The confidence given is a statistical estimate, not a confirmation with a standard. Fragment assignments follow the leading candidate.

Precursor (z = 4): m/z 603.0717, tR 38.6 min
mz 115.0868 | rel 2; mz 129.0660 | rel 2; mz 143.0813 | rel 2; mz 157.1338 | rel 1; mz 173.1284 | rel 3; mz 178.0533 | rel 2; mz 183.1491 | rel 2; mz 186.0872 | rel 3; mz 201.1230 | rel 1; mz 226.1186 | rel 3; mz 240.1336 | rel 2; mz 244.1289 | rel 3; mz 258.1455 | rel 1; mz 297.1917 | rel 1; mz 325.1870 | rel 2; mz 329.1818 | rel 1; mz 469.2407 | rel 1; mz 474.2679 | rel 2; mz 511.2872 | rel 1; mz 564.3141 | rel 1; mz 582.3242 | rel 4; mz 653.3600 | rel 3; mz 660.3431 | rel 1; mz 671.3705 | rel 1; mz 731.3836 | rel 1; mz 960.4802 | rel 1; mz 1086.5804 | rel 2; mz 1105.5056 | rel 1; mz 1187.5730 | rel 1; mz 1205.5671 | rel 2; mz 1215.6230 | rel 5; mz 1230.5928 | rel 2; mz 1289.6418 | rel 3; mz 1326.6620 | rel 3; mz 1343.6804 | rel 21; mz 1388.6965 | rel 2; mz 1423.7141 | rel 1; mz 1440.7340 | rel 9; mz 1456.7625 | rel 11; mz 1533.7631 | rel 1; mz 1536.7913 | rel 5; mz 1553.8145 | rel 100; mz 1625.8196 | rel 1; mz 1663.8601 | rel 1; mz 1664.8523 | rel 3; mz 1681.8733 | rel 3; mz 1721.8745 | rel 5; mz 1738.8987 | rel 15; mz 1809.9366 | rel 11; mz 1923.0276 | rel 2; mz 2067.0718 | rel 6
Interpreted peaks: 474.2679 (y4) | 660.3431 (y5 +W) | 731.3836 (y6 +A) | 1086.5804 (y9 +RAQ) | 1215.6230 (y10 +E) | 1343.6804 (y11 +Q) | 1456.7625 (y12 +L) | 1553.8145 (y13 +P) | 1681.8733 (y14 +Q) | 1738.8987 (y15 +G) | 1809.9366 (y16 +A) | 1923.0276 (y17 +L) | 2067.0718 (y19 +GS) | 143.0813 (b2 +AA) | 244.1289 (b3 +T) | 671.3705 (b8) | 1326.6620 (y11-NH3) | 1536.7913 (y13-NH3) | 1663.8601 (y14-H2O) | 1664.8523 (y14-NH3) | 1721.8745 (y15-NH3) | 226.1186 (b3-H2O) | 325.1870 (b4-H2O) | 469.2407 (b6-H2O) | 582.3242 (b7-H2O) | 653.3600 (b8-H2O) | 115.0868 (a2) | 129.0660 (int AG) | 173.1284 (int TV-CO) | 186.0872 (int GQ) | 201.1230 (int TV) | 240.1336 (int TVG-H2O) | 258.1455 (int TVG) | 329.1818 (int ATVG)
Candidates:
* AATVGSLAGQPLQERAQAWGERL, 0.99
Formula: C104H169N33O33
Theoretical neutral mass: 2408.2561 Da
Mass error: +0.7 ppm
Explained intensity: 87%
Bonds covered: 15 of 22
Protein match: Apolipoprotein E (APOE, P02649)
Protein positions: 210-232
Residues whose order the peaks leave open: G5-S6, R15-Q17, G20-L23

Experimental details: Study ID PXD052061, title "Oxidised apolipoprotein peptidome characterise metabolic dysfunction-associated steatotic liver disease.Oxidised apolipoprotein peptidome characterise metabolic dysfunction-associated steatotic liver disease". Organism of origin: Homo sapiens. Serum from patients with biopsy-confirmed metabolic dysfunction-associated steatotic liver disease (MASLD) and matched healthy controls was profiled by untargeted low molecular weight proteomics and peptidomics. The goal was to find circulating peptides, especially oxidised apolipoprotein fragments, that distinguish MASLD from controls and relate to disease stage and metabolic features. Sample conditions: material: serum. Enzyme field: none; sample not digested. Instrument for these spectra: Q Exactive.